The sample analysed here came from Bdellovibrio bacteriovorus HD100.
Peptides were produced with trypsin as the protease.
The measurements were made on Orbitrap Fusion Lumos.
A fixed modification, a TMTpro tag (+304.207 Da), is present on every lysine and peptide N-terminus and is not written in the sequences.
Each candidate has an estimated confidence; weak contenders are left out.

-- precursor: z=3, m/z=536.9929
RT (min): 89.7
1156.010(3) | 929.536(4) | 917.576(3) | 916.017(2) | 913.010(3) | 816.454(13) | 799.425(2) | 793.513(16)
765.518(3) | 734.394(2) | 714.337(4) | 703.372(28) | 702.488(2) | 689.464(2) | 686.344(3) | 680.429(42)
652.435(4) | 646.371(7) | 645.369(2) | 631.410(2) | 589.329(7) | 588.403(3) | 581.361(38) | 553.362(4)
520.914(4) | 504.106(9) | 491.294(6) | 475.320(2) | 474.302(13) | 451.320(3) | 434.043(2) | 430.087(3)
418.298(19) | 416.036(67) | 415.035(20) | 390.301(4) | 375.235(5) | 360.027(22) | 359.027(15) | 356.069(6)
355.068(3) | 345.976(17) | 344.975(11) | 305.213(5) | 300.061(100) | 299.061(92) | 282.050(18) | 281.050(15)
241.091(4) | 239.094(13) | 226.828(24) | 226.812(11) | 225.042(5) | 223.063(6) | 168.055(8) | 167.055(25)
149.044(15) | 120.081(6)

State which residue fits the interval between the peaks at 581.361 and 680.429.
The peaks are 99.068 apart, matching valine (V) with residue mass 99.068.

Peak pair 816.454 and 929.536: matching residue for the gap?
Delta = 113.082; match: leucine or isoleucine (L/I) (residue mass 113.084).

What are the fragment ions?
[(305.21, "intact tag"), (375.24, "y(3)"), (390.30, "a(1)"), (418.30, "b(1)"), (474.30, "y(4)"), (553.36, "a(2)"), (581.36, "b(2)"), (589.33, "y(5)"), (652.44, "a(3)"), (680.43, "b(3)"), (686.34, "y(6)-17"), (703.37, "y(6)"), (765.52, "a(4)"), (793.51, "b(4)"), (799.43, "y(7)-17"), (816.45, "y(7)"), (929.54, "y(8)")]

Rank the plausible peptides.
LYVLINDVSLR (very high, 99%)

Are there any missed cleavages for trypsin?
The peptide contains none.